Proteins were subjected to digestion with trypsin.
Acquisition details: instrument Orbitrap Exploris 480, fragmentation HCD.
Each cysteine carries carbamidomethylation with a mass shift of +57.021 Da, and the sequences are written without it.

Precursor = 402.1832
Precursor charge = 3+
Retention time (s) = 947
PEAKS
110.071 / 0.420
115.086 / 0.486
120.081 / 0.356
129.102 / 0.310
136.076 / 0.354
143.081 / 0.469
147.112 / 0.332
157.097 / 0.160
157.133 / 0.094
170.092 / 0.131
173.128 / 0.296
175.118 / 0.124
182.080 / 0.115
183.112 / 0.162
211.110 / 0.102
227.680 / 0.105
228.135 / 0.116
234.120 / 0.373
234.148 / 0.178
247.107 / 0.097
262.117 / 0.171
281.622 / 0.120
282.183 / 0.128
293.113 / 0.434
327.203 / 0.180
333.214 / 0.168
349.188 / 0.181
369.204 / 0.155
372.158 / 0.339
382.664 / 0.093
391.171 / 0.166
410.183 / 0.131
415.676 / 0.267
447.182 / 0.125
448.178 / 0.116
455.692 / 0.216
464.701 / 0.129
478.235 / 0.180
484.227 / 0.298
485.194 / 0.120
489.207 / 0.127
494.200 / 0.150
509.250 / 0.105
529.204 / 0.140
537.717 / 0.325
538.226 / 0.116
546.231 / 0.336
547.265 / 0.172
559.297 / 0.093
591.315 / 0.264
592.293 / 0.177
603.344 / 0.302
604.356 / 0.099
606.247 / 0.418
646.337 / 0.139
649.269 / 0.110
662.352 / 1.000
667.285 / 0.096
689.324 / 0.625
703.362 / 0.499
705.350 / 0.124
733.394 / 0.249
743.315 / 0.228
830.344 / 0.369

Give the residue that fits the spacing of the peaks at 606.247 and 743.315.
With a residue mass of 137.059, histidine (H) matches the gap of 137.068.

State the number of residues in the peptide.
It contains 10 residues.

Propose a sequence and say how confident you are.
LNFSHGTHEY, high

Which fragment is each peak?
- y1 +Y, 182.080
- y3 +HE, 448.178
- y5 +GT, 606.247
- y6 +H, 743.315
- y6^2, 372.158
- y7 +S, 830.344
- y7^2, 415.676
- y8^2 +F, 489.207
- y9^2 +N, 546.231
- b2 +LN, 228.135
- y2-H2O, 293.113
- y9-NH3^2, 537.717
- b2-NH3, 211.110
- imm. H, 110.071
- imm. F, 120.081
- imm. Y, 136.076

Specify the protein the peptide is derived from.
Pyruvate kinase PKM (PKM, P14618), residues 74 to 83.

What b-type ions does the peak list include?
b2.

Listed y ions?
y1, y3, y5, y6, y7, y8 and y9.